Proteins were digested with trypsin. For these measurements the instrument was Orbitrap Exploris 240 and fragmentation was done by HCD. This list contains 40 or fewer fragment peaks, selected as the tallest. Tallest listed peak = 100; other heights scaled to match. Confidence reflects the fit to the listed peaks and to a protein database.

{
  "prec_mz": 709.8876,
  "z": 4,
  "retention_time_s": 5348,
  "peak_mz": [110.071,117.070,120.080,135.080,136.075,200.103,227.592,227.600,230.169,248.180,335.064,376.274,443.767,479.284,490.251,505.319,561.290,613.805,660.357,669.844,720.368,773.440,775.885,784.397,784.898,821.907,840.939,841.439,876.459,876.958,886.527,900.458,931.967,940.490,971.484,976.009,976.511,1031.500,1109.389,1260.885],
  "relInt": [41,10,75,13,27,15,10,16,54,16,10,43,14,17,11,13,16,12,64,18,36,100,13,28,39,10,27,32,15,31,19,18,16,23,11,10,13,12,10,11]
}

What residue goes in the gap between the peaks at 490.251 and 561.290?
The match is alanine (A): gap 71.039, residue mass 71.037.

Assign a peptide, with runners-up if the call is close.
[+229.1629]-EMAVLIAQALQTINYGRDDEK[+229.1629], probability 0.99

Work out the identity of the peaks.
{"136.08": "Imm-Y", "200.10": "int AQ", "230.17": "tag ion", "376.27": "y1", "490.25": "b2", "505.32": "y2", "561.29": "b3", "660.36": "b4", "669.84": "y9²⁺", "720.37": "y10²⁺", "773.44": "b5", "775.89": "y11-NH3²⁺", "784.40": "y11²⁺", "784.90": "y11²⁺+i", "840.94": "y12²⁺", "841.44": "y12²⁺+i", "876.46": "y13²⁺", "876.96": "y13²⁺+i", "886.53": "b6", "931.97": "y14-NH3²⁺", "940.49": "y14²⁺", "976.01": "y15²⁺", "976.51": "y15²⁺+i"}

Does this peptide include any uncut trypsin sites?
1 missed: after R17.

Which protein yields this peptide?
Inositol monophosphatase 2 (Impa2, Q91UZ5), residues 270 to 290.